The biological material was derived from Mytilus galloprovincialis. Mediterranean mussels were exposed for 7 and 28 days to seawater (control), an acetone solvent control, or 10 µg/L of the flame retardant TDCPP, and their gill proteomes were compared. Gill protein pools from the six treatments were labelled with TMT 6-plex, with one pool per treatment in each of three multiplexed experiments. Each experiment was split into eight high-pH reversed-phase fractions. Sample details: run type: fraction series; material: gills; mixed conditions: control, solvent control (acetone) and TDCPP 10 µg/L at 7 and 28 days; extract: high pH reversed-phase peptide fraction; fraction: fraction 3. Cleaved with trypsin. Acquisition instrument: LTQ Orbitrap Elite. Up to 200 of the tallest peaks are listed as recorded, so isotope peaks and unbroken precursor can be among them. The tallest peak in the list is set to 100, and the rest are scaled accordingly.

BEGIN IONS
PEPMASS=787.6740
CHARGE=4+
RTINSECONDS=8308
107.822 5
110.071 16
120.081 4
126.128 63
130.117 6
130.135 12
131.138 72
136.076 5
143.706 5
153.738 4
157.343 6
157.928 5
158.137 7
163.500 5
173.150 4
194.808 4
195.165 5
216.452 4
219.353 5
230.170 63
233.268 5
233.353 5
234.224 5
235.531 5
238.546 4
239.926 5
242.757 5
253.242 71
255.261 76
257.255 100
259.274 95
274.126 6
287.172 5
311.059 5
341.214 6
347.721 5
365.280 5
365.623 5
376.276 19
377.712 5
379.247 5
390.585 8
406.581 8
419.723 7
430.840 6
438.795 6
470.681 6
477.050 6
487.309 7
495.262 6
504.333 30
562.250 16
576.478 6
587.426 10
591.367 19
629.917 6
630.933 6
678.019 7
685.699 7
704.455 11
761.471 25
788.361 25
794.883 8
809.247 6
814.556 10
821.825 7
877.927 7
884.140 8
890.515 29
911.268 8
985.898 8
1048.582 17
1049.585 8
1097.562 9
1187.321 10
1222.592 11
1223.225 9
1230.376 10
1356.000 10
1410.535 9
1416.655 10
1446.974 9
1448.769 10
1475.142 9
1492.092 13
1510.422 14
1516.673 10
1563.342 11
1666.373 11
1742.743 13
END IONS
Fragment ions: 376.276 = y1, 504.333 = y2, 704.455 = y4, 761.471 = y5, 890.515 = y6, 1048.582 = y8, 587.426 = b1, 814.556 = b3, 487.309 = y2-NH3, 1222.592 = y20-H2O^2, 230.170 = whole tag, 126.128 = reporter, 130.135 = reporter, 131.138 = reporter, 1049.585 = y8 M+1
Interpretation: (+229.16)-K(+229.16)VQQELEDAEERADSAEGSLQK(+229.16)
Est. probability: 90%
Close rivals: none found
Explained intensity: 31%
Precursor neutral mass: 3146.667 Da
Order not shown by the fragments: V2-Q3, Q4-D14, S15-A16, S19-L20